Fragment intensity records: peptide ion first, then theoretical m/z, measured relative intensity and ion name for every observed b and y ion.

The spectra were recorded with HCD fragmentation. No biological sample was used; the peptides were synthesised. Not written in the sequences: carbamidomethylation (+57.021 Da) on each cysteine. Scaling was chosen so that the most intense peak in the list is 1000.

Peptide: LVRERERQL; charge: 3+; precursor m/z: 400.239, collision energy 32
132.102|311 (y1+)
213.160|209 (b2+)
260.160|67 (y2+)
327.706|409 (b5++)
351.206|762 (y5++)
369.261|234 (b3+)
392.227|406 (b6++)
415.728|286 (y6++)
416.262|304 (y3+)
470.278|1000 (b7++)
493.778|221 (y7++)
498.303|225 (b4+)
543.312|895 (y8++)
545.304|344 (y4+)
783.447|99 (b6+)

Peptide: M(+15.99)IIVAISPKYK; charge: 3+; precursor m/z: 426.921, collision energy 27
147.113|97 (y1+)
261.127|261 (b2+)
268.166|360 (y4++)
310.176|170 (y2+)
311.682|370 (y5++)
368.224|130 (y6++)
374.211|208 (b3+)
403.742|386 (y7++)
438.271|122 (y3+)
453.276|456 (y8++)
473.279|125 (b4+)
509.818|267 (y9++)
535.324|1000 (y4+)
544.316|324 (b5+)
566.360|29 (y10++)
622.356|950 (y5+)
657.400|35 (b6+)
735.440|351 (y6+)
806.477|928 (y7+)
905.545|210 (y8+)

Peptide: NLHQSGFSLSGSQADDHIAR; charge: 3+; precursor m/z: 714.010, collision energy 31
175.119|220 (y1+)
228.134|86 (b2+)
246.156|346 (y2+)
248.653|125 (y4++)
306.167|91 (y5++)
359.240|201 (y3+)
363.680|98 (y6++)
365.193|522 (b3+)
399.199|167 (y7++)
436.206|173 (b8++)
463.228|111 (y8++)
492.749|66 (b9++)
493.252|325 (b4+)
496.299|454 (y4+)
506.744|269 (y9++)
535.255|346 (y10++)
536.265|148 (b10++)
564.775|59 (b11++)
578.771|440 (y11++)
580.284|190 (b5+)
611.326|342 (y5+)
635.313|178 (y12++)
637.305|133 (b6+)
672.321|34 (b13++)
678.829|119 (y13++)
726.353|675 (y6+)
752.363|47 (y14++)
780.874|85 (y15++)
784.374|297 (b7+)
797.390|1000 (y7+)
824.390|331 (y16++)
871.406|523 (b8+)
888.419|176 (y17++)
891.396|114 (b17++)
925.449|370 (y8+)
947.938|52 (b18++)
956.948|250 (y18++)
984.490|144 (b9+)
1012.481|271 (y9+)
1013.490|101 (y19++)
1069.502|510 (y10+)
1071.522|112 (b10+)
1128.543|82 (b11+)
1156.534|592 (y11+)
1215.575|65 (b12+)
1269.618|75 (y12+)

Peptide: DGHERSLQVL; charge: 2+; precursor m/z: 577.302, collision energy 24
132.102|33 (y1+)
231.170|133 (y2+)
310.115|36 (b3+)
359.229|29 (y3+)
398.191|23 (b7++)
439.157|16 (b4+)
462.220|1000 (b8++)
491.277|122 (y8++)
511.754|956 (b9++)
519.788|43 (y9++)
595.258|7 (b5+)
682.290|12 (b6+)
715.446|22 (y6+)
795.374|88 (b7+)
844.489|45 (y7+)
923.433|209 (b8+)
1022.501|28 (b9+)

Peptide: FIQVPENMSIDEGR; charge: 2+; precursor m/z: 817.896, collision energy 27
175.119|58 (y1+)
261.160|115 (b2+)
361.183|46 (y3+)
389.218|568 (b3+)
488.287|94 (b4+)
574.256|166 (y10++)
623.790|55 (y11++)
1147.505|1000 (y10+)
1246.573|152 (y11+)
1374.632|69 (y12+)

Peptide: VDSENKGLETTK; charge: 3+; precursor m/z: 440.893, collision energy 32
147.113|277 (y1+)
215.103|191 (b2+)
248.160|166 (y2+)
349.208|149 (y3+)
445.751|169 (y8++)
478.251|120 (y4+)
553.788|541 (y10++)
591.335|77 (y5+)
611.302|1000 (y11++)
648.356|544 (y6+)
776.451|97 (y7+)
890.494|199 (y8+)

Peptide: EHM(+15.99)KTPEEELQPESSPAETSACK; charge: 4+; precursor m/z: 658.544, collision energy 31
147.113|54 (y1+)
307.143|107 (y2+)
378.181|76 (y3+)
414.189|13 (b10+++)
432.200|867 (y8++)
456.875|35 (b11+++)
465.213|125 (y4+)
475.716|86 (y9++)
499.716|23 (b8++)
532.240|13 (b13+++)
561.251|33 (b14+++)
564.237|165 (b9++)
566.260|243 (y5+)
620.779|347 (b10++)
632.280|92 (y12++)
643.287|34 (b5+)
646.291|20 (b17+++)
684.809|1000 (b11++)
695.303|261 (y6+)
696.309|93 (y13++)
733.335|34 (b12++)
766.340|273 (y7+)
797.856|111 (b13++)
817.372|24 (y15++)
841.372|48 (b14++)
863.393|643 (y8+)
884.888|50 (b15++)
950.425|92 (y9+)
998.425|24 (b8+)
1037.457|198 (y10+)
1240.551|50 (b10+)
1263.552|33 (y12+)
1368.610|140 (b11+)

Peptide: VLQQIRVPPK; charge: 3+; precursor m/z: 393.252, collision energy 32
147.113|291 (y1+)
213.160|184 (b2+)
244.166|466 (y2+)
298.698|15 (y5++)
341.218|1000 (y3+)
355.240|29 (y6++)
369.735|172 (b6++)
419.269|123 (y7++)
440.287|74 (y4+)
483.298|346 (y8++)
539.840|368 (y9++)
596.388|238 (y5+)
709.472|477 (y6+)
738.462|354 (b6+)
837.531|701 (y7+)
965.589|56 (y8+)

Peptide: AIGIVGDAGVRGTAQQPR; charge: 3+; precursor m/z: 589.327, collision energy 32
175.119|8 (y1+)
185.128|156 (b2+)
242.150|198 (b3+)
272.172|17 (y2+)
355.234|45 (b4+)
400.230|4 (y3+)
454.302|6 (b5+)
457.252|5 (y8++)
506.786|3 (y9++)
528.289|3 (y4+)
535.297|18 (y10++)
570.815|322 (y11++)
599.326|5 (y5+)
626.351|1 (b7+)
628.329|43 (y12++)
656.839|417 (y13++)
700.374|4 (y6+)
706.374|766 (y14++)
754.409|3 (b9+)
757.395|20 (y7+)
762.916|71 (y15++)
791.426|1000 (y16++)
847.968|6 (y17++)
853.478|2 (b10+)

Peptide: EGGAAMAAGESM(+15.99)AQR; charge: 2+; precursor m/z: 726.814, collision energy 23
175.119|108 (y1+)
187.071|4 (b2+)
244.093|47 (b3+)
303.178|76 (y2+)
315.130|127 (b4+)
374.215|96 (y3+)
386.167|272 (b5+)
433.195|5 (y8++)
468.714|23 (y9++)
517.208|280 (b6+)
521.250|79 (y4+)
534.234|48 (y10++)
569.753|49 (y11++)
588.245|299 (b7+)
605.271|23 (y12++)
608.282|274 (y5+)
633.782|44 (y13++)
659.282|284 (b8+)
662.293|16 (y14++)
716.303|51 (b9+)
737.325|152 (y6+)
794.346|1000 (y7+)
845.346|68 (b10+)
865.383|915 (y8+)
932.378|27 (b11+)
936.420|935 (y9+)
1067.461|439 (y10+)
1079.413|22 (b12+)
1138.498|213 (y11+)
1150.450|18 (b13+)
1209.535|6 (y12+)
1278.509|26 (b14+)

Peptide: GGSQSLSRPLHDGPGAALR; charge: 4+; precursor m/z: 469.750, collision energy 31
115.050|184 (b2+)
175.119|264 (y1+)
202.082|70 (b3+)
288.203|124 (y2+)
292.679|522 (y6++)
321.190|311 (y7++)
359.240|251 (y3+)
430.277|199 (y4+)
447.233|146 (y9++)
449.581|88 (y13+++)
463.901|31 (b14+++)
487.299|649 (y5+)
516.286|1000 (y15+++)
530.257|49 (b6+)
530.266|49 (b17+++)
552.301|131 (y11++)
558.973|97 (y16+++)
584.352|493 (y6+)
587.983|257 (y17+++)
606.990|45 (y18+++)
618.310|56 (b12++)
641.373|743 (y7+)
673.868|306 (y13++)
695.347|52 (b14++)
730.410|197 (y14++)
756.400|341 (y8+)
773.926|564 (y15++)

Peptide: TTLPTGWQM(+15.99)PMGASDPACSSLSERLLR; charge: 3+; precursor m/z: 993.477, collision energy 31
175.119|89 (y1+)
203.103|119 (b2+)
279.198|28 (y4++)
694.869|1000 (y12++)
795.899|45 (y14++)
859.928|102 (y16++)
973.975|795 (y18++)
1047.492|180 (y19++)
1111.522|104 (y20++)
1204.561|82 (y21++)
1233.072|90 (y22++)
1283.596|47 (y23++)
1332.122|233 (y24++)
1388.731|259 (y12+)